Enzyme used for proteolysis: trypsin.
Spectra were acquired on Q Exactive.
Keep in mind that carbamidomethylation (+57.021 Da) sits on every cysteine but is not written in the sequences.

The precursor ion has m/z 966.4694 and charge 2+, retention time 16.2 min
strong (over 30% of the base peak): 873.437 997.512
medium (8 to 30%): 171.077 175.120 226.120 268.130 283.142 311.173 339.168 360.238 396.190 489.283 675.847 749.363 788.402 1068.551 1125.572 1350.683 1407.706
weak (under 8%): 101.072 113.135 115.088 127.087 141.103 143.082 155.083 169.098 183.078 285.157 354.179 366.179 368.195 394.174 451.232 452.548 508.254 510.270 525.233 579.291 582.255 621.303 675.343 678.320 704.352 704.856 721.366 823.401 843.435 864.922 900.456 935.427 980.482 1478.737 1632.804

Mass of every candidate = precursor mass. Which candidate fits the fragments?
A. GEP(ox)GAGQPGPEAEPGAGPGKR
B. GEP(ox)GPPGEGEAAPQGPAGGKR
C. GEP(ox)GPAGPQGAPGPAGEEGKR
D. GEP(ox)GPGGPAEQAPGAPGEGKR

Best fit: C

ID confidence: 90%
Interpreted peaks: 101.07 is Q immonium, 127.09 is int(GP-CO), 141.10 is int(PA-CO), 143.08 is int(P(ox)G-CO), 155.08 is int(GP), 169.10 is int(PA), 171.08 is int(P(ox)G), 175.12 is y1, 226.12 is int(PQ), 268.13 is int(P(ox)GP), 283.14 is int(GPQ), 339.17 is int(P(ox)GPA), 354.18 is int(AGPQ), 360.24 is y3, 396.19 is int(P(ox)GPAG), 451.23 is int(PAGPQ), 489.28 is y4, 508.25 is int(PAGPQG), 525.23 is b6, 582.26 is b7, 675.34 is y6, 675.85 is y14²⁺, 704.35 is y15²⁺, 704.86 is y15²⁺ 13C, 788.40 is y17²⁺, 843.44 is y8, 864.92 is y19-NH3²⁺, 873.44 is y19²⁺, 900.46 is y9, 935.43 is b11, 980.48 is y10-NH3, 997.51 is y10, 1068.55 is y11, 1125.57 is y12, 1350.68 is y14, 1407.71 is y15, 1478.74 is y16, 1632.80 is y18